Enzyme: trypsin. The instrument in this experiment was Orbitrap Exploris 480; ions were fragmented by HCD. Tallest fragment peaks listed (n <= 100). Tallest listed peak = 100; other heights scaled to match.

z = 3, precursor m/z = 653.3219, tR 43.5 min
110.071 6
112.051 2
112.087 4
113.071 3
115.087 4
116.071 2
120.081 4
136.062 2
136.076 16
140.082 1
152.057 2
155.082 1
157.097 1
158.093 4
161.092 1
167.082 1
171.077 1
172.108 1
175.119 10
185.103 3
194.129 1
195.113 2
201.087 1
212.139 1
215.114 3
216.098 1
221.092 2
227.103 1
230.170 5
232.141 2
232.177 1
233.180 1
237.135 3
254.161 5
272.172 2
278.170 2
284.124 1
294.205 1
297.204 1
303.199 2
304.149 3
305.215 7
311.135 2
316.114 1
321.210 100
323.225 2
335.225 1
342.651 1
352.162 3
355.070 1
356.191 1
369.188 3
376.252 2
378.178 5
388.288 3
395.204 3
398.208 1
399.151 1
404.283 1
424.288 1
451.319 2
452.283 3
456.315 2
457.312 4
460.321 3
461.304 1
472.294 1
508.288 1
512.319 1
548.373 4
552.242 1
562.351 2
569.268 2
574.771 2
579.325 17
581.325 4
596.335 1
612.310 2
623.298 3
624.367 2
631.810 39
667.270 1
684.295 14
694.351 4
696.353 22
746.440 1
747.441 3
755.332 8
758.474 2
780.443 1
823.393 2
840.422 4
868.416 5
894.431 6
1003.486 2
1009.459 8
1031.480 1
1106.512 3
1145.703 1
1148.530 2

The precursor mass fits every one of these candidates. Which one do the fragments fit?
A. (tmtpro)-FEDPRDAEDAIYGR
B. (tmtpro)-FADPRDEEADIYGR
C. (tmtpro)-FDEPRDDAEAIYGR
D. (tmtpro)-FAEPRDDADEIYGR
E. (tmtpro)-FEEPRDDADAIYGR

Option A, (tmtpro)-FEDPRDAEDAIYGR.

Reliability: 0.99
Identified fragments:
175.119	y_1
232.141	y_2
395.204	y_3
508.288	y_4
579.325	y_5
694.351	y_6
823.393	y_7
894.431	y_8
1009.459	y_9
631.810	y_11^2+
452.283	b_1
581.325	b_2
696.353	b_3
158.093	y_1-NH3
215.114	y_2-NH3
378.178	y_3-NH3
1148.530	y_10-NH3
574.771	y_10-NH3^2+
623.298	y_11-NH3^2+
424.288	a_1
316.114	int(DAE)
369.188	int(DPR)
569.268	int(PRDAE)
684.295	int(PRDAED)
112.087	imm R-NH3
120.081	imm F
136.076	imm Y
305.215	cleaved tag